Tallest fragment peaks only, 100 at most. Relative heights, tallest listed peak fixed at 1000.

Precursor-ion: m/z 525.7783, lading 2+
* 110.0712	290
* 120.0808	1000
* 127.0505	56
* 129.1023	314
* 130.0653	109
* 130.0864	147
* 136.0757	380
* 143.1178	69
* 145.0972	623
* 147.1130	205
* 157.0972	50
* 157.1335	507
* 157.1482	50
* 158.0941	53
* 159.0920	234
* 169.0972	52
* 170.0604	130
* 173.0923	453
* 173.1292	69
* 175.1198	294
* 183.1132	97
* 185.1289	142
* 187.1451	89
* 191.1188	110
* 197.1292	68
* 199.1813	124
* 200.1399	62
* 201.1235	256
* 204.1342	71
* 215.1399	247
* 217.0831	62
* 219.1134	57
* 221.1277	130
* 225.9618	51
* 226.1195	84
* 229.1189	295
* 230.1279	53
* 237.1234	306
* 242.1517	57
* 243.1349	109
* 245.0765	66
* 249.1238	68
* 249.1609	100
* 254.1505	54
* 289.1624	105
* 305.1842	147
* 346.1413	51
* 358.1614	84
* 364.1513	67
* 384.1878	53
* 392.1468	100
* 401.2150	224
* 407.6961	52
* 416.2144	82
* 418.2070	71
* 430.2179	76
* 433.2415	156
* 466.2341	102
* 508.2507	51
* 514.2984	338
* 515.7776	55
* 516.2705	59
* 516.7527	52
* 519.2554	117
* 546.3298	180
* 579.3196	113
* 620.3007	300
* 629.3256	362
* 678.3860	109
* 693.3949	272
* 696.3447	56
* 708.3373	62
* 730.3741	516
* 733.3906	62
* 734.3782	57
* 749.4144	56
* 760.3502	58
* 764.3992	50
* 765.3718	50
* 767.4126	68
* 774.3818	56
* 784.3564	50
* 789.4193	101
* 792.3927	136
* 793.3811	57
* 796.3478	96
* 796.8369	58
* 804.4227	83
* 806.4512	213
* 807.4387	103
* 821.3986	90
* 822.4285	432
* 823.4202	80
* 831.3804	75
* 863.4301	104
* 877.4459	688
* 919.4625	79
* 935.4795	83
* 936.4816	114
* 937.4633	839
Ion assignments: immonium F 120.0808, y8 937.4633, y1-H2O 129.1023, b2 229.1189, y6 693.3949, a2 201.1235, y1 147.1130, y5 546.3298, y4 433.2415, y3 305.1842, y1-NH3 130.0864, internal DEF 392.1468, b3 358.1614, y7-H2O 804.4227, y4-NH3 416.2144, y8-H2O 919.4625, y2 204.1342
Candidates:
  IDEFLQTGK | almost certain, 99%
PTMs: none
Formula: C47H75N11O16
Monoisotopic mass: 1049.5393 Da
Precursor error: +2.6 ppm
Bond coverage: 8 of 8
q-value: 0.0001

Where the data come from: Sample source (organism): Scophthalmus maximus. The sample: material: liver lipid droplets; time: 48 hours post-injection; treatment: PBS injection (control). Protease used: trypsin. For these measurements the instrument was Q Exactive HF and fragmentation was done by HCD.